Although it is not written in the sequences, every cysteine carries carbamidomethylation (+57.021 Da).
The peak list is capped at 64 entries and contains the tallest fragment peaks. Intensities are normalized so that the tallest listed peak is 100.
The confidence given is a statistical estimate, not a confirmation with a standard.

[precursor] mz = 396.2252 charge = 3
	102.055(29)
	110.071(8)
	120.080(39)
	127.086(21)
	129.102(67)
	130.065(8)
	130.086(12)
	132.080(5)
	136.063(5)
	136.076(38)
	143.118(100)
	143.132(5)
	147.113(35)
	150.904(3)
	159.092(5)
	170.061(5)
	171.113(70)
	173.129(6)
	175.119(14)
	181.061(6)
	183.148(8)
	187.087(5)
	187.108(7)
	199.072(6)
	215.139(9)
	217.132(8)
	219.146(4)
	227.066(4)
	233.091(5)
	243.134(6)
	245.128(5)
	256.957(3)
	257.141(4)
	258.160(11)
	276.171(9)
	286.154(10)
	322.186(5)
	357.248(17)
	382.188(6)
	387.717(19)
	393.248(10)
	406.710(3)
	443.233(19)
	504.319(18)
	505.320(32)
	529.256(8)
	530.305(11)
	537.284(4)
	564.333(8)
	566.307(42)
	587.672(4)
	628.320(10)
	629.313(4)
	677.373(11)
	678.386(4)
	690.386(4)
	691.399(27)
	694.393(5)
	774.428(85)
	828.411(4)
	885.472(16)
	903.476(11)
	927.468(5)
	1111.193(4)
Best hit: IGLEPFHFVK
Match confidence: 99%
Mods: none | Precursor mass error: -0.7 ppm | Precursor neutral mass: 1185.654 Da | Stretches of unproven order: F8-V9
Annotated peaks: imm E (102.06); imm H (110.07); imm F (120.08); y1-H2O (129.10); y1-NH3 (130.09); a2 (143.12); y1 (147.11); b2 (171.11); internal LE-CO (215.14); internal PF-CO (217.13); internal LE (243.13); internal PF (245.13); y4-NH3(2+) (257.14); internal PFH (382.19); y6(2+) (387.72); y3 (393.25); y7-H2O(2+) (443.23); internal PFHF (529.26); y4 (530.31); y9(2+) (537.28); internal PFHFV (628.32); y5 (677.37); y6 (774.43); y7-H2O (885.47); y7 (903.48)

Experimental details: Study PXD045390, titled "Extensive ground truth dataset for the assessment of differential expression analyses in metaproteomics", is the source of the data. Protein cleavage by trypsin. The spectra come from Orbitrap Exploris 480, and fragmentation was by HCD.